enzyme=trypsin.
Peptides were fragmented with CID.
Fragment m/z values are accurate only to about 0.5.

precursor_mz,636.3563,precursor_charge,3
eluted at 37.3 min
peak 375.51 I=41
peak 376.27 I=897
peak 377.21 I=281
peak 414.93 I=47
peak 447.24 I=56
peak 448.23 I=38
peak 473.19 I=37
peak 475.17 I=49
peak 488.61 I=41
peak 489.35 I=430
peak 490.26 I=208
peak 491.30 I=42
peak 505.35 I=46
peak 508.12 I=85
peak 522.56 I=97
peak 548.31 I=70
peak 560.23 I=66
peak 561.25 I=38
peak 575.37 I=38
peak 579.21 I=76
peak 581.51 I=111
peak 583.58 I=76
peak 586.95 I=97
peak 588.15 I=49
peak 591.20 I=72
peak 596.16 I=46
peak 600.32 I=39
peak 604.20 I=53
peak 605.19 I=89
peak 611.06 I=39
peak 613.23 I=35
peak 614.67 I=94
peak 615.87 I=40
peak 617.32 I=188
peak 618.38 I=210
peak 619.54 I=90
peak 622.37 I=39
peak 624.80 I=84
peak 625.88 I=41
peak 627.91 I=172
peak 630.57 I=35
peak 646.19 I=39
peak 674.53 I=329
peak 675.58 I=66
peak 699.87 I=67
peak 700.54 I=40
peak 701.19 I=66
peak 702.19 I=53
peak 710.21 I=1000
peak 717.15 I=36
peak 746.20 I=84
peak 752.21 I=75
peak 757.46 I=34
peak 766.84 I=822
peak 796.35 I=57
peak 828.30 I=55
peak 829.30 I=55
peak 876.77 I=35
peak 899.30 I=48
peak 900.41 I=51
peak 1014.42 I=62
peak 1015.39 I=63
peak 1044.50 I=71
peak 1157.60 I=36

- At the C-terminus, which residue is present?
  Residue: lysine (K).

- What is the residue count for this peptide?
  13 residues.

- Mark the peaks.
  m/z 376.27: y1 +K[TMT6plex]
m/z 489.35: y2 +L
m/z 560.23: y3 +A
m/z 617.32: y4 +G
m/z 746.20: y5 +E
m/z 447.24: y6(2+) +F
m/z 604.20: y9(2+) +QAD
m/z 828.30: b5
m/z 899.30: b6 +A
m/z 1014.42: b7 +D
m/z 508.12: b7(2+)
m/z 581.51: b8(2+) +F
m/z 674.53: b10(2+) +EG
m/z 710.21: b11(2+) +A
m/z 766.84: b12(2+) +L
m/z 600.32: y4-NH3
m/z 377.21: y1 iso1

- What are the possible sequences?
  [TMT6plex]-EDLLQADFEGALK[TMT6plex]
Assignment confidence: confident